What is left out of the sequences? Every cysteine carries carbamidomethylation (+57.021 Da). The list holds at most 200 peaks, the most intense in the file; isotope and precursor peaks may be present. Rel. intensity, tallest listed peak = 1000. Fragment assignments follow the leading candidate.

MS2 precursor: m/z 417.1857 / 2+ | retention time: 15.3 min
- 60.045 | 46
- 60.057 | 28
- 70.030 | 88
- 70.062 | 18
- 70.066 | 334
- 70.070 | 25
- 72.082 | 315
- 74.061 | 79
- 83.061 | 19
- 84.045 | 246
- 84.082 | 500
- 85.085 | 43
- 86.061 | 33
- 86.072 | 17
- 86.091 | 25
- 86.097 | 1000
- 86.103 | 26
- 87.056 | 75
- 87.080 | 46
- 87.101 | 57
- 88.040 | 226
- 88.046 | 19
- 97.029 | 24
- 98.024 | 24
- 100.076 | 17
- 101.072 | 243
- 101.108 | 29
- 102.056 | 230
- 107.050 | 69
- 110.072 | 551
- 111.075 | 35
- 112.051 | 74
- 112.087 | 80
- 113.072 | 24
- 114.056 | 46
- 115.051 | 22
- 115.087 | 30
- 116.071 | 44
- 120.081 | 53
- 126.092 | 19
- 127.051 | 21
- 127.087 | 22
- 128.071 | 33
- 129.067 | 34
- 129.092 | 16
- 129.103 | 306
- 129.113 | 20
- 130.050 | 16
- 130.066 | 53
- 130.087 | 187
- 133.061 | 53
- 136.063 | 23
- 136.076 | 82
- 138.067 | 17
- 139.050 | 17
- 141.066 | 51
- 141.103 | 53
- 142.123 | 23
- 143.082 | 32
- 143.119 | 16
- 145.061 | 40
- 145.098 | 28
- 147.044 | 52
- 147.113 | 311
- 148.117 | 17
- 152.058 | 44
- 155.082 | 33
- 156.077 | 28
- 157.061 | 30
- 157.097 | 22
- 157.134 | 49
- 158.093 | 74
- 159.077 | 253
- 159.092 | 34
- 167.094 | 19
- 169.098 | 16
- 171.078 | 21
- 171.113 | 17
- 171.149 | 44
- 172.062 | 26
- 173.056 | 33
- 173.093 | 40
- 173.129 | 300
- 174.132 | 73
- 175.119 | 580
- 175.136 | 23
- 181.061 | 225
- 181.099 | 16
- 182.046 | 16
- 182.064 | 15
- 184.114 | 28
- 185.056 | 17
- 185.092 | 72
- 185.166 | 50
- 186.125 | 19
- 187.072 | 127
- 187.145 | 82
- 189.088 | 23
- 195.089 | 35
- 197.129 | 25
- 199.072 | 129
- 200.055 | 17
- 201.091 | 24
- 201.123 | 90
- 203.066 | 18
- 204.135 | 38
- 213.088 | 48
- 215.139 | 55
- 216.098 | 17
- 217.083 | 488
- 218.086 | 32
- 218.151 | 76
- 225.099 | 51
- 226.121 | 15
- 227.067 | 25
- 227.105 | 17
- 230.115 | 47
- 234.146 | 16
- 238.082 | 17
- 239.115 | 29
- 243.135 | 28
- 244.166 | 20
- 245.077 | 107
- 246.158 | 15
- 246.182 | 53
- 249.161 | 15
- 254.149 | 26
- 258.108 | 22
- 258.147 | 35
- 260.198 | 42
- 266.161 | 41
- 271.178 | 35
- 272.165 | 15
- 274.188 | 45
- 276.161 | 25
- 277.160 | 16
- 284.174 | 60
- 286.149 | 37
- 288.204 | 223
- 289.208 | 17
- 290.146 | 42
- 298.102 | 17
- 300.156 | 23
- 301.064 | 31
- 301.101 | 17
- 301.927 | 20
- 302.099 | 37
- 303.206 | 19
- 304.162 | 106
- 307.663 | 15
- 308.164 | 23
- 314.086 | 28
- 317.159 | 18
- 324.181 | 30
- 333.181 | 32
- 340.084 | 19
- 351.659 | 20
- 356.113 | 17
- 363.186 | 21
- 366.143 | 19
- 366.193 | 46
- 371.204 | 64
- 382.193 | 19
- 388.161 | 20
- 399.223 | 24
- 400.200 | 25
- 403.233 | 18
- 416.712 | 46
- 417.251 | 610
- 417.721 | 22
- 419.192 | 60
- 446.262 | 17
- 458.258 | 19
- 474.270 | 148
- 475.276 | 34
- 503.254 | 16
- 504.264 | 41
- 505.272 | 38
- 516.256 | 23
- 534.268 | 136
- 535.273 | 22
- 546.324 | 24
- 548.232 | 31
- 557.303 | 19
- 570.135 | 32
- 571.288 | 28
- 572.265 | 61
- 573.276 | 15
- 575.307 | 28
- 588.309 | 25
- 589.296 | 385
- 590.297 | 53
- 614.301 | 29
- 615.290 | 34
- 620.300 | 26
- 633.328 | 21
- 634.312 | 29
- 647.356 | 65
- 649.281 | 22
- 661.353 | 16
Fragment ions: imm T (74.061) | imm E-H2O (84.045) | a1 (86.061) | imm D (88.040) | imm E (102.056) | imm R-NH3 (112.087) | b1 (114.056) | imm R (129.113) | a2 (157.097) | y1-NH3 (158.093) | y1 (175.119) | b2 (185.092) | a3 (258.147) | y2-H2O (286.149) | y2 (304.162) | y6-H2O++ (351.659) | y3 (419.192) | y4 (548.232) | y5 (649.281)
Top candidate: (ac)-AATEDER
ID confidence: fairly high
Molecular formula: C32H52N10O16; Calculated mass: 832.3563 Da; Error: +0.7 ppm; Source protein: Geranylgeranyl transferase type-1 subunit beta (PGGT1B, P53609); Position in protein: 2-8; Protein's organism: Homo sapiens; Precursor neutral mass: 832.357 Da

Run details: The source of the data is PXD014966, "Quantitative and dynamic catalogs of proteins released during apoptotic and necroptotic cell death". This one is from Homo sapiens. Sample conditions: time: 7 h; method: label-free. Cleaved with trypsin. Fragmentation = HCD.